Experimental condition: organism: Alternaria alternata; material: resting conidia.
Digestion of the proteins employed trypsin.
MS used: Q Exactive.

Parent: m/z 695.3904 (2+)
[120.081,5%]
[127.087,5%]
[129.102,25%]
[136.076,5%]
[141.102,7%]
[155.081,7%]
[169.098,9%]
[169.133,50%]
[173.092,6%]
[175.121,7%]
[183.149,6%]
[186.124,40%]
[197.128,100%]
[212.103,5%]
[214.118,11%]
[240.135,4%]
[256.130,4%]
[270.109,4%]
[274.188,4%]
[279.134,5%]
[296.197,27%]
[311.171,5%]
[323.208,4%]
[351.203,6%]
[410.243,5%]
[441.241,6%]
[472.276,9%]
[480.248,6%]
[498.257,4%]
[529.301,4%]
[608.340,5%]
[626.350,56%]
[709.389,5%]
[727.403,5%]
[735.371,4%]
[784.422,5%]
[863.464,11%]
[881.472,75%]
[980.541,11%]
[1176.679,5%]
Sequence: NVPVVPGTPGPVEK
Conf.: 99%
Molecular formula: C63H104N16O19; Calculated monoisotopic mass: 1388.7664 Da; Matched intensity: 85%; Bond coverage: 9 of 13; Neutral mass: 1388.766 Da; Specificity: one end was not made by the enzyme; Order not shown by the fragments: N1-V2, P11-K14
Fragment matches: 472.276 (y4), 529.301 (y5), 626.350 (y6), 727.403 (y7), 784.422 (y8), 881.472 (y9), 441.241 (y9^2), 980.541 (y10), 214.118 (b2), 311.171 (b3), 410.243 (b4), 129.102 (y1-H2O), 608.340 (y6-H2O), 709.389 (y7-H2O), 863.464 (y9-H2O), 186.124 (a2), 127.087 (internal PG-CO), 155.081 (internal PG), 169.133 (internal VP-CO), 197.128 (internal VP), 256.130 (internal PGT), 296.197 (internal VPV), 351.203 (internal PGPV), 480.248 (internal PGPVE)